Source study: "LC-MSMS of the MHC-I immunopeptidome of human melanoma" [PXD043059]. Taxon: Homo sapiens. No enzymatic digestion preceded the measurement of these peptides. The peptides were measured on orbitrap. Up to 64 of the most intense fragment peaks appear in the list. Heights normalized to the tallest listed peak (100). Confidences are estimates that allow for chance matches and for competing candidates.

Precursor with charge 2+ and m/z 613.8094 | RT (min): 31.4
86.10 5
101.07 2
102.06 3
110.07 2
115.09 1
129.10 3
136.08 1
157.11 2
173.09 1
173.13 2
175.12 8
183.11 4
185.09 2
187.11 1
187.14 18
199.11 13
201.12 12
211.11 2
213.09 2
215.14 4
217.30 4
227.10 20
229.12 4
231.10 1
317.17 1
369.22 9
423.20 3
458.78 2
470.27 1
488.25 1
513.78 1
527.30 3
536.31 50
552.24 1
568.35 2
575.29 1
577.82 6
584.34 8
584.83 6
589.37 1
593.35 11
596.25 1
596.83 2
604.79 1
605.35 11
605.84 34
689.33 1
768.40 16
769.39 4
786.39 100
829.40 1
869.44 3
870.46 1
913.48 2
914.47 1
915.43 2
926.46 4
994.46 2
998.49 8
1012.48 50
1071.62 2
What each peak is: 86.10 is imm. L/I; 101.07 is imm. Q; 102.06 is imm. E; 157.11 is y1-H2O; 175.12 is y1; 187.14 is a2; 199.11 is int(PE-CO); 215.14 is b2; 227.10 is int(PE); 575.29 is y5; 689.33 is y6; 786.39 is y7; 915.43 is y8; 1012.48 is y9
ID: TLPEPNSQGQR
Certainty: 99%
Close rivals: none close
Modifications: none | Precursor mass error: -0.7 ppm | Explained intensity: 49% | Cleavages seen: 6 of 10 | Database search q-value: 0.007 | Taxon: Homo sapiens